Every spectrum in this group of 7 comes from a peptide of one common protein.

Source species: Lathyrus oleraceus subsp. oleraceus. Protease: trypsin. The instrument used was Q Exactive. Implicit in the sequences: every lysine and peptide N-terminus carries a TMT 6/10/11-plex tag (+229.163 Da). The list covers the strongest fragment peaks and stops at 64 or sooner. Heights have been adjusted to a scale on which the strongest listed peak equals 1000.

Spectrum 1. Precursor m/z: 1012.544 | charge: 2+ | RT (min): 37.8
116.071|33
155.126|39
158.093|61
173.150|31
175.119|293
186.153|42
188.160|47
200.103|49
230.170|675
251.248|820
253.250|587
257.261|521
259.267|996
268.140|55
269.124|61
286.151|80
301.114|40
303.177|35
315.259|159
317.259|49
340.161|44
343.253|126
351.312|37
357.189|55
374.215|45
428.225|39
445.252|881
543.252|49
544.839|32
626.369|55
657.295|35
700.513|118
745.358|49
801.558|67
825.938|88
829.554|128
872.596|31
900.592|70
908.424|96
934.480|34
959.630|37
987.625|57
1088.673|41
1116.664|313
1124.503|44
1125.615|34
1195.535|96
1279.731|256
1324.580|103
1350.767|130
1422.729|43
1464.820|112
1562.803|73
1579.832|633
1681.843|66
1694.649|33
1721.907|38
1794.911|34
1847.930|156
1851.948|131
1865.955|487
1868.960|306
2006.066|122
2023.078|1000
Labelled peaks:
y1	175.119
y2	303.177
y3	374.215
y4	445.252
y7	745.358
y8	908.424
y10	1124.503
y11	1195.535
y12	1324.580
y13	1681.843
b1	343.253
b2	700.513
b3	829.554
b4	900.592
b5	987.625
b6	1116.664
b7	1279.731
b8	1350.767
b9	1464.820
b10	1579.832
b11^2	825.938
b12	1721.907
y1-17	158.093
y2-17	286.151
y3-17	357.189
y4-17	428.225
y5-17	543.252
y6-17	657.295
b10-17	1562.803
a1	315.259
a3	801.558
a4	872.596
a5	959.630
a6	1088.673
internal-AND	301.114
whole tag	230.170
Matches: {"IKEASEYANDAAQR": 0.99}

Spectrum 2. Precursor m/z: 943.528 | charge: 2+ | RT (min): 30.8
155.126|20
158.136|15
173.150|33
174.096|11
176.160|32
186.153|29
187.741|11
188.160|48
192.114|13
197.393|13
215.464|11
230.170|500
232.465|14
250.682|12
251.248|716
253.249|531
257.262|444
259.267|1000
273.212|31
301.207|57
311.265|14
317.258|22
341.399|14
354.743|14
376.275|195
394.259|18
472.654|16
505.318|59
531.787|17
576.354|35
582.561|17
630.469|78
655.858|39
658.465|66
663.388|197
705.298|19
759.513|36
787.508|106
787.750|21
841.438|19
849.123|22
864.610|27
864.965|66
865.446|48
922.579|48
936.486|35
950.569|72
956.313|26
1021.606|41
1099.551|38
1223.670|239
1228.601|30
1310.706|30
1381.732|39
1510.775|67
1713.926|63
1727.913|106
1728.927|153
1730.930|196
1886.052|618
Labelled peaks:
y1	376.275
y2	505.318
y3	576.354
y4	663.388
y6	865.446
y7	936.486
y8	1099.551
y9	1228.601
b1	301.207
b2	658.465
b3	787.508
b4	950.569
b5	1021.606
b7	1223.670
b8	1310.706
b8^2	655.858
b9	1381.732
b10	1510.775
a1	273.212
a2	630.469
a3	759.513
a4	922.579
p	1886.052
whole tag	230.170
Matches: {"AKEYASDSAEK": 0.99}

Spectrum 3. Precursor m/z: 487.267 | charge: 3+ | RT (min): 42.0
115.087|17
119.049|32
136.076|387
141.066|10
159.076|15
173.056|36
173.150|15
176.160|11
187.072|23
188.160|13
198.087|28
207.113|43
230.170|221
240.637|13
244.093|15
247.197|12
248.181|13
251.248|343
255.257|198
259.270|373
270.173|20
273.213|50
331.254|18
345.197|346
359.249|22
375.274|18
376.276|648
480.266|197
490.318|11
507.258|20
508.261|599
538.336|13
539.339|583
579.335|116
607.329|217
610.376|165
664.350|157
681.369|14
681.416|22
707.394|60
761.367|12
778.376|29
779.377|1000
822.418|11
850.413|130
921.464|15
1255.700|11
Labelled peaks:
y1	376.276
y2	539.339
y2^2	270.173
y3	610.376
y4	681.416
b1	345.197
b2	508.261
b3	607.329
b4	664.350
b5	779.377
b6	850.413
y1-17	359.249
b5-18	761.367
a2	480.266
a3	579.335
a6	822.418
internal-DA-28	159.076
internal-GD	173.056
internal-DA	187.072
internal-GDA	244.093
imm(Y)	136.076
whole tag	230.170
Matches: {"DYVGDAAYK": 0.99}

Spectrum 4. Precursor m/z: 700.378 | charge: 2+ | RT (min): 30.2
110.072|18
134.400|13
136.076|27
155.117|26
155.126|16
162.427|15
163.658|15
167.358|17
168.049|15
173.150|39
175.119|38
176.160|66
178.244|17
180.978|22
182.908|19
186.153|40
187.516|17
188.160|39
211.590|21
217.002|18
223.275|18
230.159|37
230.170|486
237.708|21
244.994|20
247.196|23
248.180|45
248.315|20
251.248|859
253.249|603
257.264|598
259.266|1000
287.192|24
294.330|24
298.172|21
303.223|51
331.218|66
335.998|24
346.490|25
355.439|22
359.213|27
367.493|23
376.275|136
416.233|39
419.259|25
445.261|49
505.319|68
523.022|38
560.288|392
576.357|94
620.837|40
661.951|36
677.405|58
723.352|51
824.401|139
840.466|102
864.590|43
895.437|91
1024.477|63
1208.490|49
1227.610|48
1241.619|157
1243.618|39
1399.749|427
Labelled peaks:
y1	376.275
y2	505.319
y3	576.357
y4	677.405
y5	840.466
b1	331.218
b2	445.261
b3	560.288
b4	723.352
b5	824.401
b6	895.437
b7	1024.477
a1	303.223
p	1399.749
imm(Y)	136.076
whole tag	230.170
Matches: {"TNDYTAEK": 0.99}

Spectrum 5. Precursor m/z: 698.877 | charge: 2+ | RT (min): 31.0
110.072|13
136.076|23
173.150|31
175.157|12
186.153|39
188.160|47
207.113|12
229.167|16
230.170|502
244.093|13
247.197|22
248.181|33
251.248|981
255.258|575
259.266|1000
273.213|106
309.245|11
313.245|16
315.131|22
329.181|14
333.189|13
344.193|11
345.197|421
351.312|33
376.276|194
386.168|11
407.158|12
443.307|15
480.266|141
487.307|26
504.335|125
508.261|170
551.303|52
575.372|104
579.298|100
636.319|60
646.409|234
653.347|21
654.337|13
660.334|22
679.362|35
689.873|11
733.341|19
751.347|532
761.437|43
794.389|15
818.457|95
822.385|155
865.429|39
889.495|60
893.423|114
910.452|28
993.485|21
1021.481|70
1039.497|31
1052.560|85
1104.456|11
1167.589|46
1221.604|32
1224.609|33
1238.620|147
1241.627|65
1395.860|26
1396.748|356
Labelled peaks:
y1	376.276
y2	504.335
y3	575.372
y4	646.409
y5	761.437
y6	818.457
y7	889.495
y8	1052.560
b1	345.197
b2	508.261
b3	579.298
b4	636.319
b5	751.347
b6	822.385
b7	893.423
b8	1021.481
y2-17	487.307
b5-18	733.341
a2	480.266
a3	551.303
a6	794.389
a7	865.429
a8	993.485
p-18^2	689.873
p	1396.748
internal-AGD	244.093
internal-AGDA	315.131
internal-DAAQ	386.168
internal-YAGD	407.158
imm(Y)	136.076
whole tag	230.170
Matches: {"DYAGDAAQK": 0.99}

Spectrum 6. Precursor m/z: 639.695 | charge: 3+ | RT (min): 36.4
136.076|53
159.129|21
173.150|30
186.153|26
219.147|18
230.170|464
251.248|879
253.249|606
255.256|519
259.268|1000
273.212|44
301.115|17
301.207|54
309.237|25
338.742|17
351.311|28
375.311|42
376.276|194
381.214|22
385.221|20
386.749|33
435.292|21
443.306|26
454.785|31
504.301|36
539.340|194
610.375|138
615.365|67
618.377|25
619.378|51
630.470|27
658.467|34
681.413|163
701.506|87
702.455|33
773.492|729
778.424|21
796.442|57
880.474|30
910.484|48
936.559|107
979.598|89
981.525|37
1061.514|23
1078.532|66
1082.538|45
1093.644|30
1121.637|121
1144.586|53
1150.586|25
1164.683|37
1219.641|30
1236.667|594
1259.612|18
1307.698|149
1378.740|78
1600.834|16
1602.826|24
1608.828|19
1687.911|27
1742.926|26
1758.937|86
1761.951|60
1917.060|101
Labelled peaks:
y1	376.276
y2	539.340
y3	610.375
y4	681.413
y5	796.442
y6	910.484
y7	981.525
y8	1144.586
y9	1259.612
b1	301.207
b2	658.467
b3	773.492
b4	936.559
b5^2	504.301
b6	1121.637
b7	1236.667
b8	1307.698
b9	1378.740
y5-18	778.424
b7-17	1219.641
a1	273.212
a2	630.470
a6	1093.644
p	1917.060
internal-AND	301.115
imm(Y)	136.076
whole tag	230.170
Matches: {"AKDYANDAAYK": 0.99}

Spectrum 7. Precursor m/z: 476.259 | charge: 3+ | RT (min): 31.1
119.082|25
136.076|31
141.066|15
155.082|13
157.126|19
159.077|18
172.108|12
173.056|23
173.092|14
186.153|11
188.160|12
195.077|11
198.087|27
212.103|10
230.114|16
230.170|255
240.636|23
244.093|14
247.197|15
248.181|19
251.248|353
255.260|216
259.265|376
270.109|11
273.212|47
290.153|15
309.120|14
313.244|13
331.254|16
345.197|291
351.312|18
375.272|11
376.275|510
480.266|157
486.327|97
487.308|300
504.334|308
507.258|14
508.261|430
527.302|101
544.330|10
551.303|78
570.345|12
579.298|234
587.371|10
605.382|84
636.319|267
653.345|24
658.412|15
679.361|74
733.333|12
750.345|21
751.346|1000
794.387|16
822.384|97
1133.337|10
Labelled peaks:
y1	376.275
y2	504.334
y3	605.382
b1	345.197
b2	508.261
b3	579.298
b4	636.319
b5	751.346
b6	822.384
y2-18	486.327
y2-17	487.308
y3-18	587.371
y4-18	658.412
b5-18	733.333
a2	480.266
a3	551.303
a6	794.387
internal-AT-18	155.082
internal-GD	173.056
internal-AT	173.092
internal-TQ-18	212.103
internal-TQ	230.114
internal-AGD	244.093
imm(Y)	136.076
whole tag	230.170
Matches: {"DYAGDATQK": 0.99}

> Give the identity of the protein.
Uncharacterized protein (KIW84_040763, A0A9D5AKI1, Pisum sativum).

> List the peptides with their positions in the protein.
TNDYTAEK (293-300), AKEYASDSAEK (301-311), DYAGDATQK (321-329), DYVGDAAYK (350-358), DYAGDAAQK (361-369), AKDYANDAAYK (370-380), IKEASEYANDAAQR (400-413).

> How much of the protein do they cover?
Covered: 71 of 460 residues = 15%.